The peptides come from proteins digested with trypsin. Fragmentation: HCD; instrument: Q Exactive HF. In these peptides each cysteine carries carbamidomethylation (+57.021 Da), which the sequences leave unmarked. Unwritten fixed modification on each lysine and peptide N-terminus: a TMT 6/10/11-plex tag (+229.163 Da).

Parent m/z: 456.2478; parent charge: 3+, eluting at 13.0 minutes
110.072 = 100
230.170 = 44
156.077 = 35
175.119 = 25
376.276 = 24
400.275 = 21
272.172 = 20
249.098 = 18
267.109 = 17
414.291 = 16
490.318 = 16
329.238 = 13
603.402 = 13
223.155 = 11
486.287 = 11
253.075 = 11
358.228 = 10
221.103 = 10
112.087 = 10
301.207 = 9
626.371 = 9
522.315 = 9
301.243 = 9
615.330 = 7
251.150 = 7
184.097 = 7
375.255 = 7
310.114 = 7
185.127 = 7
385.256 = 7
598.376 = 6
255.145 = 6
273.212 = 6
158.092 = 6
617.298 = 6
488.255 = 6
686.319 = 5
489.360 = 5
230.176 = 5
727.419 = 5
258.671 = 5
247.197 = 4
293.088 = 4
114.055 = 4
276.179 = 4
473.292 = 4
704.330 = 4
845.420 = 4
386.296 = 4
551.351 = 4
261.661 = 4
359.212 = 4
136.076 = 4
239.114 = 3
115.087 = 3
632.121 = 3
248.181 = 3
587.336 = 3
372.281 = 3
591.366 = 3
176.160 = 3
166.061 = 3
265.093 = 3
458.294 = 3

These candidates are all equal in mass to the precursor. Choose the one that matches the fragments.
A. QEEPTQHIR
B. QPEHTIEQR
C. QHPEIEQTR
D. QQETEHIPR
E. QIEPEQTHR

D (QQETEHIPR). Totals of matched b and y ions: 2 for A, 2 for B, 2 for C, 9 for D and 2 for E.

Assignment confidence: very strong
Annotated peaks:
110.07 immonium H
230.17 whole tag
175.12 y1
272.17 y2
486.29 b2
358.23 b1
112.09 immonium R-NH3
522.32 y4
615.33 b3
385.26 y3
255.15 y2-NH3
158.09 y1-NH3
845.42 b5
261.66 y4^2+
587.34 a3
458.29 a2